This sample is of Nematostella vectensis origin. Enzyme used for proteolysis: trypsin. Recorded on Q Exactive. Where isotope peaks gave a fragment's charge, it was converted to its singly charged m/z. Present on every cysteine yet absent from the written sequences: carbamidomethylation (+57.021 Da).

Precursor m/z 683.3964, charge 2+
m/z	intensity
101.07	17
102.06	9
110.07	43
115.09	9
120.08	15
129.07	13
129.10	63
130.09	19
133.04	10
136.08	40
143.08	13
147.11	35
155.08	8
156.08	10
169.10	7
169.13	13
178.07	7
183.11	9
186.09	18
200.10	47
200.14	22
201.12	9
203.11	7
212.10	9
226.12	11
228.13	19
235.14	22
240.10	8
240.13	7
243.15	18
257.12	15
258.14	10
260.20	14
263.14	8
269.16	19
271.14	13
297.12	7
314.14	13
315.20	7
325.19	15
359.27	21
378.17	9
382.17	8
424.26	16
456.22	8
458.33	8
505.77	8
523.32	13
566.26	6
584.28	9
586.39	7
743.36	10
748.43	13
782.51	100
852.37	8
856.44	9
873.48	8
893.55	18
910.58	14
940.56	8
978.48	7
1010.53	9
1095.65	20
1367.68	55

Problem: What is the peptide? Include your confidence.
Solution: AAGAGQQPVQVVIK (confident, 99%)

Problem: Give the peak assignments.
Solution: 101.07 immonium Q; 115.09 a2; 129.10 y1-H2O; 130.09 y1-NH3; 143.08 b2; 147.11 y1; 186.09 int. GAG; 200.10 b3; 243.15 a4; 257.12 int. AGQ; 260.20 y2; 271.14 b4; 314.14 int. GQQ; 325.19 int. QPV; 359.27 y3; 424.26 int. PVQV; 456.22 b6; 458.33 y4; 523.32 int. PVQVV; 584.28 b7; 586.39 y5; 782.51 y7; 893.55 y8-NH3; 910.58 y8; 1095.65 y10

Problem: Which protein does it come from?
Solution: Dynactin subunit 1 (NEMVEDRAFT_v1g81224, A7RGS4), residues 999 to 1012.

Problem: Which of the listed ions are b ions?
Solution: b2, b3, b4, b6 and b7.

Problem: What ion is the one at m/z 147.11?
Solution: m/z 147.11 represents y1, namely the last residue (K), charge 1+.

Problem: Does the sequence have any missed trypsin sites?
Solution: The peptide contains none.